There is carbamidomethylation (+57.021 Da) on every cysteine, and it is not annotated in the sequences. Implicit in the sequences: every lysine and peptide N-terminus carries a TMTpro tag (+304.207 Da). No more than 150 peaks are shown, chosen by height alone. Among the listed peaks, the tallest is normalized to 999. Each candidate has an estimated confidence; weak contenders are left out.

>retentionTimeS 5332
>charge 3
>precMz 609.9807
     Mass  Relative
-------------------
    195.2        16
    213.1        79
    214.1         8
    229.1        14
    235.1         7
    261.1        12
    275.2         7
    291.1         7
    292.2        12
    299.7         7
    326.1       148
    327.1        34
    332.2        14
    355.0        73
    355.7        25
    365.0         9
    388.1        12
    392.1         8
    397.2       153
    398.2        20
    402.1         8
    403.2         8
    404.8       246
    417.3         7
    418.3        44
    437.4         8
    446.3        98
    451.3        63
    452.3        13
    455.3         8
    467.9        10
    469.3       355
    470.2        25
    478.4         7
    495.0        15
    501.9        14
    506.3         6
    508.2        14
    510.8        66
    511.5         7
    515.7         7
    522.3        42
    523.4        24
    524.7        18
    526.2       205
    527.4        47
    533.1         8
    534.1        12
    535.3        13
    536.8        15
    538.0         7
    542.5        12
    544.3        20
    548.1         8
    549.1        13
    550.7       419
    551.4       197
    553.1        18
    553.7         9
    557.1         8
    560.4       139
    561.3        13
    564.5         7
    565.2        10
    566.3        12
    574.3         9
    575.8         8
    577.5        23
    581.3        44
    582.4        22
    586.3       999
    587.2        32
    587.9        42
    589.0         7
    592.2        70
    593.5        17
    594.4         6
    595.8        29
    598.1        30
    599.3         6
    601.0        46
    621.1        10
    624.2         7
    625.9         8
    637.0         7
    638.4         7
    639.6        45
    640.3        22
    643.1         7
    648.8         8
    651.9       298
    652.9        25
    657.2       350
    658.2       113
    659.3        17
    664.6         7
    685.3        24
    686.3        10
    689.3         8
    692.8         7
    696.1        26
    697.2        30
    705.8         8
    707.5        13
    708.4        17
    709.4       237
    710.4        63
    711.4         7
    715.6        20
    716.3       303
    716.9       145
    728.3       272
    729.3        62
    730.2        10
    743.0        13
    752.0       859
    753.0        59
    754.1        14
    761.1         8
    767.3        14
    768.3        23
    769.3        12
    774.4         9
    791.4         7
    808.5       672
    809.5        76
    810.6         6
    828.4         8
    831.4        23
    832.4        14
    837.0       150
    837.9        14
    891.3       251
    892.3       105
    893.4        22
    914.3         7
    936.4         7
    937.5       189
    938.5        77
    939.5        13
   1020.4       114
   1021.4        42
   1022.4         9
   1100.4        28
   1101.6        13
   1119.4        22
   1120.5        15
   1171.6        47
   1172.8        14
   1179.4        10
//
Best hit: LYQVEYAMEAIGH - almost certain
Modified residues: only the fixed ones; Molecular formula: C77[13C]7H127N17[15N]2O24S; Calculated mass: 1826.9198 Da; Intensity explained: 77%; Backbone bonds with an ion: 12 of 12; Source protein: Proteasome subunit alpha type-4 (PSMA4, P25789); Location: 18-30; Specificity: one end was not made by the enzyme; Stretches of unproven order: none
Peak annotations: 586.3 = b7^2, 752.0 = b10^2, 808.5 = b4 or b11^2, 550.7 = b6^2, 469.3 = b5^2, 657.2 = y6, 716.3 = b9^2, 651.9 = b8^2, 728.3 = y7, 891.3 = y8, 404.8 = b4^2, 709.4 = b3, 526.2 = y5, 937.5 = b5, 397.2 = y4, 837.0 = b12^2, 326.1 = y3, 560.4 = y10^2, 1020.4 = y9, 658.2 = y6 13C, 892.3 = y8 13C, 446.3 = y8^2, 213.1 = y2, 938.5 = b5 13C, 510.8 = y9^2, 710.4 = b3 13C, 729.3 = y7 13C, 527.4 = y5 13C, 1171.6 = b7, 418.3 = b1, 581.3 = b2, 1021.4 = y9 13C, 1100.4 = b6, 582.4 = b2 13C, 1119.4 = y10, 398.2 = y4 13C, 1120.5 = y10 13C, 1101.6 = b6 13C

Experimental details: Material from Homo sapiens was analysed. Sample details: material: retina (macular punch inferior to fovea); mixed in multiplex: post-mortem interval 12 h and 18 h, 7 donors; fraction: high pH fraction 25% acetonitrile. The peptides result from digestion with trypsin. The fragmentation method was CID, and the measurements were made on Orbitrap Eclipse. Fragment tolerance: 0.5 m/z.